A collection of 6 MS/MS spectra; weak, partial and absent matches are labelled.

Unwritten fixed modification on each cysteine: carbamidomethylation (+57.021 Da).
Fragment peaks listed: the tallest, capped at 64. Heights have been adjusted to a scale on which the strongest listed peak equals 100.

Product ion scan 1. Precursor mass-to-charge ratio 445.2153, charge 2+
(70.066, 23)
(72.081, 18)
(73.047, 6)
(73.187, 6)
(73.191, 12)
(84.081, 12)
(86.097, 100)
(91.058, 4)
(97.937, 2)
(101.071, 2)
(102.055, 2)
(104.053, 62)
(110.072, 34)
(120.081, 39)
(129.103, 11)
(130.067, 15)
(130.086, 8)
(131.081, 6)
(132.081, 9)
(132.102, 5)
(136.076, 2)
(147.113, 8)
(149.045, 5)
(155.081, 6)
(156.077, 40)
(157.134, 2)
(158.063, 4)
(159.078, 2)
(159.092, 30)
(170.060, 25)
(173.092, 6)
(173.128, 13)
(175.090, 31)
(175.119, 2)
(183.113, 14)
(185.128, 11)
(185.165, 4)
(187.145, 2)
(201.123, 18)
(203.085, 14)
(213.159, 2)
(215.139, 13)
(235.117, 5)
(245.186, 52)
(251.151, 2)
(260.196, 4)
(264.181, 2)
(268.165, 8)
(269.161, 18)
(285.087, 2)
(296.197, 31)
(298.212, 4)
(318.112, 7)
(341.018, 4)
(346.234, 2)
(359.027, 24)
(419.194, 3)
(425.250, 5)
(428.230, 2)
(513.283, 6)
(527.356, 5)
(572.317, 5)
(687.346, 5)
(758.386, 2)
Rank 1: MADFGVLH
Certainty: 85%
Annotated peaks:
(70.066, 23) [?]
(72.081, 18) [imm V]
(73.047, 6) [?]
(73.187, 6) [?]
(73.191, 12) [?]
(84.081, 12) [?]
(86.097, 100) [imm L/I]
(91.058, 4) [?]
(97.937, 2) [?]
(101.071, 2) [?]
(102.055, 2) [?]
(104.053, 62) [imm M]
(110.072, 34) [imm H]
(120.081, 39) [imm F]
(129.103, 11) [?]
(130.067, 15) [?]
(130.086, 8) [?]
(131.081, 6) [?]
(132.081, 9) [?]
(132.102, 5) [?]
(136.076, 2) [?]
(147.113, 8) [?]
(149.045, 5) [?]
(155.081, 6) [?]
(156.077, 40) [y1+]
(157.134, 2) [?]
(158.063, 4) [?]
(159.078, 2) [?]
(159.092, 30) [?]
(170.060, 25) [?]
(173.092, 6) [?]
(173.128, 13) [?]
(175.090, 31) [a2+]
(175.119, 2) [?]
(183.113, 14) [?]
(185.128, 11) [?]
(185.165, 4) [int(VL-CO)]
(187.145, 2) [?]
(201.123, 18) [?]
(203.085, 14) [b2+]
(213.159, 2) [int(VL)]
(215.139, 13) [?]
(235.117, 5) [?]
(245.186, 52) [?]
(251.151, 2) [y2-H2O+]
(260.196, 4) [?]
(264.181, 2) [?]
(268.165, 8) [?]
(269.161, 18) [y2+]
(285.087, 2) [?]
(296.197, 31) [?]
(298.212, 4) [?]
(318.112, 7) [b3+]
(341.018, 4) [?]
(346.234, 2) [?]
(359.027, 24) [?]
(419.194, 3) [int(DFGV)]
(425.250, 5) [y4+]
(428.230, 2) [?]
(513.283, 6) [?]
(527.356, 5) [?]
(572.317, 5) [y5+]
(687.346, 5) [y6+]
(758.386, 2) [y7+]

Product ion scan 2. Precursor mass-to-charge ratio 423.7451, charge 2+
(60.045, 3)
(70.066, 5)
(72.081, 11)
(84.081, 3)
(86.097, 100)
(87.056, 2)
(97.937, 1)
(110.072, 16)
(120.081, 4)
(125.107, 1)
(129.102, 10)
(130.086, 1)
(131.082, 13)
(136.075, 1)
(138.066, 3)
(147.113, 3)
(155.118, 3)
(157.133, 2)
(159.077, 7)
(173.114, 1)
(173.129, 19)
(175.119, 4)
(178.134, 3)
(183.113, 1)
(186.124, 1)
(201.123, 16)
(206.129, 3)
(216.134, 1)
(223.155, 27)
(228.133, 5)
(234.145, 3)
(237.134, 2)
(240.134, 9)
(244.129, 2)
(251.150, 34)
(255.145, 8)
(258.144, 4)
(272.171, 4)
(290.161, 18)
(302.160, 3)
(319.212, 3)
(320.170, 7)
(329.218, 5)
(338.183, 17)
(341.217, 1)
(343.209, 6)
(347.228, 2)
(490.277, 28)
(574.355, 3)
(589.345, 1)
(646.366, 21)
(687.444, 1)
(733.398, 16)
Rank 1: LSGVFAPR
Certainty: 99%
Annotated peaks:
(60.045, 3) [imm S]
(70.066, 5) [imm P]
(72.081, 11) [imm V]
(84.081, 3) [?]
(86.097, 100) [imm L/I]
(87.056, 2) [?]
(97.937, 1) [?]
(110.072, 16) [?]
(120.081, 4) [imm F]
(125.107, 1) [?]
(129.102, 10) [?]
(130.086, 1) [?]
(131.082, 13) [?]
(136.075, 1) [?]
(138.066, 3) [?]
(147.113, 3) [?]
(155.118, 3) [?]
(157.133, 2) [?]
(159.077, 7) [?]
(173.114, 1) [?]
(173.129, 19) [a2+]
(175.119, 4) [y1+]
(178.134, 3) [?]
(183.113, 1) [b2-H2O+]
(186.124, 1) [?]
(201.123, 16) [b2+]
(206.129, 3) [?]
(216.134, 1) [?]
(223.155, 27) [?]
(228.133, 5) [?]
(234.145, 3) [?]
(237.134, 2) [?]
(240.134, 9) [b3-H2O+]
(244.129, 2) [int(SGV)]
(251.150, 34) [?]
(255.145, 8) [y2-NH3+]
(258.144, 4) [b3+]
(272.171, 4) [y2+]
(290.161, 18) [?]
(302.160, 3) [?]
(319.212, 3) [?]
(320.170, 7) [?]
(329.218, 5) [?]
(338.183, 17) [?]
(341.217, 1) [?]
(343.209, 6) [y3+]
(347.228, 2) [?]
(490.277, 28) [y4+]
(574.355, 3) [?]
(589.345, 1) [y5+]
(646.366, 21) [y6+]
(687.444, 1) [?]
(733.398, 16) [y7+]

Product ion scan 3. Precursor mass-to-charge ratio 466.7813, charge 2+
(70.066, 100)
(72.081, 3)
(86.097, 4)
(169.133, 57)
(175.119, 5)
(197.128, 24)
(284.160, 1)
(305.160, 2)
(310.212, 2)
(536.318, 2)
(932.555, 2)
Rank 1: PVLSTLFR
Certainty: 99%
Annotated peaks:
(70.066, 100) [imm P]
(72.081, 3) [imm V]
(86.097, 4) [imm L/I]
(169.133, 57) [a2+]
(175.119, 5) [y1+]
(197.128, 24) [b2+]
(284.160, 1) [?]
(305.160, 2) [y2-NH3+]
(310.212, 2) [b3+]
(536.318, 2) [y4+]
(932.555, 2) [parent+]

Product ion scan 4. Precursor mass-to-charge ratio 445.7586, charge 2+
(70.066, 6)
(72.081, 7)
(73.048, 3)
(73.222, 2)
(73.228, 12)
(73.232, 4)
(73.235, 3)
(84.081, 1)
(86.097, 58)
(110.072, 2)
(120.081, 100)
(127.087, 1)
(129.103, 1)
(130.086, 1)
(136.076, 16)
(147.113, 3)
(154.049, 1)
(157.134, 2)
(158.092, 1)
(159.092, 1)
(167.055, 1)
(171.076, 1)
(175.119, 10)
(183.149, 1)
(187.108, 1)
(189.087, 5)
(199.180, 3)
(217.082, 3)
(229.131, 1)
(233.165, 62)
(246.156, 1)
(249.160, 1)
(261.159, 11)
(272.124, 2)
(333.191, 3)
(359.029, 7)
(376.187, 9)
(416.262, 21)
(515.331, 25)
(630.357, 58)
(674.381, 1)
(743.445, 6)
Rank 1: FLDVGLAR
Certainty: 99%
Annotated peaks:
(70.066, 6) [?]
(72.081, 7) [imm V]
(73.048, 3) [?]
(73.222, 2) [?]
(73.228, 12) [?]
(73.232, 4) [?]
(73.235, 3) [?]
(84.081, 1) [?]
(86.097, 58) [imm L/I]
(110.072, 2) [?]
(120.081, 100) [imm F]
(127.087, 1) [?]
(129.103, 1) [?]
(130.086, 1) [?]
(136.076, 16) [?]
(147.113, 3) [?]
(154.049, 1) [?]
(157.134, 2) [?]
(158.092, 1) [y1-NH3+]
(159.092, 1) [?]
(167.055, 1) [?]
(171.076, 1) [?]
(175.119, 10) [y1+]
(183.149, 1) [?]
(187.108, 1) [?]
(189.087, 5) [?]
(199.180, 3) [?]
(217.082, 3) [?]
(229.131, 1) [y2-NH3+]
(233.165, 62) [a2+]
(246.156, 1) [y2+]
(249.160, 1) [?]
(261.159, 11) [b2+]
(272.124, 2) [int(DVG)]
(333.191, 3) [?]
(359.029, 7) [?]
(376.187, 9) [b3+]
(416.262, 21) [y4+]
(515.331, 25) [y5+]
(630.357, 58) [y6+]
(674.381, 1) [?]
(743.445, 6) [y7+]

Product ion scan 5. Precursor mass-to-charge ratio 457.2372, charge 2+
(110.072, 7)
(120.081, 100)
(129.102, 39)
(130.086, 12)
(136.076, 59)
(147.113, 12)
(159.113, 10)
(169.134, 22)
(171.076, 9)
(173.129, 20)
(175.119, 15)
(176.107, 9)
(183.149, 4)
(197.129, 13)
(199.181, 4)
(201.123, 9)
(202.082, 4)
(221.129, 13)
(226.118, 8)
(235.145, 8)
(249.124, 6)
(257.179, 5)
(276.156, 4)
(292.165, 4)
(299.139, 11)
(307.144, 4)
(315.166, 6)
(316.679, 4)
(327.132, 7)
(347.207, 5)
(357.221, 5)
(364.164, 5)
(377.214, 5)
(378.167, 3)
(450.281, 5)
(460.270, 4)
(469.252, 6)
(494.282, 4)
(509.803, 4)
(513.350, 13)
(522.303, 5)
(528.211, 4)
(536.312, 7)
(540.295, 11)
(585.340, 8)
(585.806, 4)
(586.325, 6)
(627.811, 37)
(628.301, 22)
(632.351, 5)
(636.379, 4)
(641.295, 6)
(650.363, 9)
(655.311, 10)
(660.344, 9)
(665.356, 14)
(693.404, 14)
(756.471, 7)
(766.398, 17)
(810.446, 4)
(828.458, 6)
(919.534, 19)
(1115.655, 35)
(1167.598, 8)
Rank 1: FTEFLEK
Certainty: 70%
Annotated peaks:
(110.072, 7) [?]
(120.081, 100) [imm F]
(129.102, 39) [y1-H2O+]
(130.086, 12) [y1-NH3+]
(136.076, 59) [?]
(147.113, 12) [y1+]
(159.113, 10) [?]
(169.134, 22) [?]
(171.076, 9) [?]
(173.129, 20) [?]
(175.119, 15) [?]
(176.107, 9) [?]
(183.149, 4) [?]
(197.129, 13) [?]
(199.181, 4) [?]
(201.123, 9) [?]
(202.082, 4) [?]
(221.129, 13) [a2+]
(226.118, 8) [?]
(235.145, 8) [?]
(249.124, 6) [b2+]
(257.179, 5) [?]
(276.156, 4) [y2+]
(292.165, 4) [?]
(299.139, 11) [?]
(307.144, 4) [?]
(315.166, 6) [?]
(316.679, 4) [?]
(327.132, 7) [?]
(347.207, 5) [?]
(357.221, 5) [?]
(364.164, 5) [?]
(377.214, 5) [?]
(378.167, 3) [b3+]
(450.281, 5) [?]
(460.270, 4) [?]
(469.252, 6) [?]
(494.282, 4) [?]
(509.803, 4) [?]
(513.350, 13) [?]
(522.303, 5) [?]
(528.211, 4) [?]
(536.312, 7) [y4+]
(540.295, 11) [?]
(585.340, 8) [?]
(585.806, 4) [?]
(586.325, 6) [?]
(627.811, 37) [?]
(628.301, 22) [?]
(632.351, 5) [?]
(636.379, 4) [?]
(641.295, 6) [?]
(650.363, 9) [?]
(655.311, 10) [?]
(660.344, 9) [?]
(665.356, 14) [y5+]
(693.404, 14) [?]
(756.471, 7) [?]
(766.398, 17) [y6+]
(810.446, 4) [?]
(828.458, 6) [?]
(919.534, 19) [?]
(1115.655, 35) [?]
(1167.598, 8) [?]

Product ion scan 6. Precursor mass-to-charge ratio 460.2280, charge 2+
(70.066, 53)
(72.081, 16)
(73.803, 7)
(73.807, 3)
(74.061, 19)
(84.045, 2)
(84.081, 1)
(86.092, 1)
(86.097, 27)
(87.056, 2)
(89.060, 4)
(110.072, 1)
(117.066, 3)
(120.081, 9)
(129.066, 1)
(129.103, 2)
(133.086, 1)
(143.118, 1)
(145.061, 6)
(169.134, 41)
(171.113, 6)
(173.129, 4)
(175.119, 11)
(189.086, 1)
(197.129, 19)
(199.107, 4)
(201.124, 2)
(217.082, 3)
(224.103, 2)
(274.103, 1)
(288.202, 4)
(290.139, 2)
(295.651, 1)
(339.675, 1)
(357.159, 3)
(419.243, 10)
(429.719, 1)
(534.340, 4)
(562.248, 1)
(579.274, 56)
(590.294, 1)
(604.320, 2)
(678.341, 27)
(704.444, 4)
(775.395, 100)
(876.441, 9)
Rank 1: (+43.01)-TPVCMLR
Certainty: 90%
Annotated peaks:
(70.066, 53) [imm P]
(72.081, 16) [imm V]
(73.803, 7) [?]
(73.807, 3) [?]
(74.061, 19) [imm T]
(84.045, 2) [?]
(84.081, 1) [?]
(86.092, 1) [?]
(86.097, 27) [imm L/I]
(87.056, 2) [?]
(89.060, 4) [?]
(110.072, 1) [?]
(117.066, 3) [a1+]
(120.081, 9) [?]
(129.066, 1) [?]
(129.103, 2) [?]
(133.086, 1) [?]
(143.118, 1) [?]
(145.061, 6) [b1+]
(169.134, 41) [int(PV-CO)]
(171.113, 6) [?]
(173.129, 4) [?]
(175.119, 11) [y1+]
(189.086, 1) [?]
(197.129, 19) [int(PV)]
(199.107, 4) [?]
(201.124, 2) [?]
(217.082, 3) [?]
(224.103, 2) [b2-H2O+]
(274.103, 1) [?]
(288.202, 4) [y2+]
(290.139, 2) [y4++]
(295.651, 1) [?]
(339.675, 1) [y5++]
(357.159, 3) [int(PVC)]
(419.243, 10) [y3+]
(429.719, 1) [?]
(534.340, 4) [?]
(562.248, 1) [y4-NH3+]
(579.274, 56) [y4+]
(590.294, 1) [?]
(604.320, 2) [?]
(678.341, 27) [y5+]
(704.444, 4) [?]
(775.395, 100) [y6+]
(876.441, 9) [?]

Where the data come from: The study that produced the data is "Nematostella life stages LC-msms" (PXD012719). organism=Nematostella vectensis. Protease for the digest: trypsin. The measurements were made on Q Exactive. The peak lists were processed by MaxQuant, which moves fragments of known charge to their 1+ m/z.